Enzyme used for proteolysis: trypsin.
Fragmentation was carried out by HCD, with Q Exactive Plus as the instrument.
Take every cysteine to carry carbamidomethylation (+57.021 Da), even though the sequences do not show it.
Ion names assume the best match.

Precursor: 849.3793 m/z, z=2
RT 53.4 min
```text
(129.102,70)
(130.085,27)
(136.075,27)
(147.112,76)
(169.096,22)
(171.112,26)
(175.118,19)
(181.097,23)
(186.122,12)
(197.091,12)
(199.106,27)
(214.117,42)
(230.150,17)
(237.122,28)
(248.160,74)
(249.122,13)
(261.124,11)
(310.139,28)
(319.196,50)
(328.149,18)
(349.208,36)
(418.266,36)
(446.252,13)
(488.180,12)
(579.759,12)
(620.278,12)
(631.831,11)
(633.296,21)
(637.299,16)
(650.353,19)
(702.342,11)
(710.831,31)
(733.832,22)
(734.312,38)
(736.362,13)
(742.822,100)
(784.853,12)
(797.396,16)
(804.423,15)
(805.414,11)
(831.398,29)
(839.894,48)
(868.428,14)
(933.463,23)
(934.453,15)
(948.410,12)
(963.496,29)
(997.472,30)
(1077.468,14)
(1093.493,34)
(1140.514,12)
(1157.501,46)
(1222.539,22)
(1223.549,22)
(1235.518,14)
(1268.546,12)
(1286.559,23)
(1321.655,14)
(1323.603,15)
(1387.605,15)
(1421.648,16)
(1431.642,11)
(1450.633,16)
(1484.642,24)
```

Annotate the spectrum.
y1+	147.112
y2+	248.160
y3+	319.196
y4+	418.266
y6+	650.353
y7+	797.396
y8+	868.428
y9+	997.472
y10+	1157.501
y11+	1286.559
y12+	1387.605
y13+	1484.642
y13++	742.822
b2+	214.117
y1-H2O+	129.102
y1-NH3+	130.085
y2-H2O+	230.150
y11-CH4SO+	1222.539
y11-H2O+	1268.546
y13-NH3++	734.312
b2-NH3+	197.091
a2+	186.122
internal VA	171.112
internal PT-H2O	181.097
internal PT	199.106
internal PTQ[Deamidated]-H2O	310.139
internal PTQ[Deamidated]	328.149
internal PTQ[Deamidated]C	488.180
y11-CH4SO+ M+1	1223.549

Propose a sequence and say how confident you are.
- VNPTQ[Deamidated]CEAM[Oxidation]TMVATK | 95%

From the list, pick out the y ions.
y1, y2, y3, y4, y6, y7, y8, y9, y10, y11, y12 and y13.

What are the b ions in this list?
b2.